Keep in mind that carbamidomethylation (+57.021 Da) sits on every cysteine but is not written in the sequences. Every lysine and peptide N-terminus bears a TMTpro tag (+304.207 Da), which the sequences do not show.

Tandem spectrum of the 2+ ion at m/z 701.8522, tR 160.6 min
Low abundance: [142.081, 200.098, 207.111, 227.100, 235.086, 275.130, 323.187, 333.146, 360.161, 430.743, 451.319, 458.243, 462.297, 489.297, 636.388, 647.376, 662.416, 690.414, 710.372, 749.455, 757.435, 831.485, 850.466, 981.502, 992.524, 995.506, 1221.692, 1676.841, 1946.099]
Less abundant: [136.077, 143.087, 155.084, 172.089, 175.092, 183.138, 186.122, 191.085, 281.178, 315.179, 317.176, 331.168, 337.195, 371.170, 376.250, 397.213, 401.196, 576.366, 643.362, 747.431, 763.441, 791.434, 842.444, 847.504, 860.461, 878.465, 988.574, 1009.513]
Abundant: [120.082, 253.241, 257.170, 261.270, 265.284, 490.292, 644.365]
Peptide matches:
1. ANPGFSMLDF (confidence 98%)
Chemical formula: C58[13C]7H96N12[15N]2O18S | Share of listed intensity explained: 34% | Backbone bonds with an ion: 6 of 9 | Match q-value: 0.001 | Protein match: Adipocyte plasma membrane-associated protein (Apmap, G3H6Z8) | Residues: 324-333 | Residues whose order the peaks leave open: P3-G4, L8-F10
Fragment matches: {"b1": 376.250, "b2": 490.292, "b4": 644.365, "b5": 791.434, "b6": 878.465, "b7": 1009.513, "b6-H2O": 860.461, "a2": 462.297, "a5": 763.441, "a6": 850.466, "imm. F": 120.082}

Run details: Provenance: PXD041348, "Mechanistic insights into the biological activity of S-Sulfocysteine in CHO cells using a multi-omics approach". This sample is of Cricetulus griseus origin. The sample: run type: fraction series; strain: CHO-K1 GS; material: cells; extract: tryptic peptides, high pH reversed-phase fraction; fraction: fraction 3. Digestion protease: trypsin. The mass spectrometer used for acquisition was timsTOF Pro.